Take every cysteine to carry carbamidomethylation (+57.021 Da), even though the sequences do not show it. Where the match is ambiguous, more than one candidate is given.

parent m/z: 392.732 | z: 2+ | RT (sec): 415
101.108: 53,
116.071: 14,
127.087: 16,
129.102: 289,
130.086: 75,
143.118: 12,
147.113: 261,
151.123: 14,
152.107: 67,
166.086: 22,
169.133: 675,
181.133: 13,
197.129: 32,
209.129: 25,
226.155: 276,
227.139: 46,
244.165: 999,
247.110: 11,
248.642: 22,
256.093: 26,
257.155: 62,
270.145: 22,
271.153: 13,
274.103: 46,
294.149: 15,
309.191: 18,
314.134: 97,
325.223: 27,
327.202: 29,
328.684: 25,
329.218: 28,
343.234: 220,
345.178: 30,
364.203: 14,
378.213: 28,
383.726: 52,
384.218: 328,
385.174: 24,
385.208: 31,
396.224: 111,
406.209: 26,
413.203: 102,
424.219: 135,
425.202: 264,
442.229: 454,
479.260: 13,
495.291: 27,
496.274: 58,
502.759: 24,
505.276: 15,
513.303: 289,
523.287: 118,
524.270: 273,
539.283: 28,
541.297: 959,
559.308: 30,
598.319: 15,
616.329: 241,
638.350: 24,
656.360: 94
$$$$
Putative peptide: unidentified
Observed mass: 783.449 Da

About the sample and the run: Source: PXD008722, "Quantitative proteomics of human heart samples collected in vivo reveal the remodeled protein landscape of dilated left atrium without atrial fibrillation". Sample from Homo sapiens. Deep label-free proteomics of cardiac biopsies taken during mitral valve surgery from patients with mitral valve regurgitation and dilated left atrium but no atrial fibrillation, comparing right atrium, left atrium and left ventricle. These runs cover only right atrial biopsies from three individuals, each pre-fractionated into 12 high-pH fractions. Recorded for this sample: material: right atrium biopsy; clinical group: mitral valve regurgitation; fraction: 6. The enzyme used for digestion was trypsin. How were the spectra acquired? On Q Exactive, using HCD.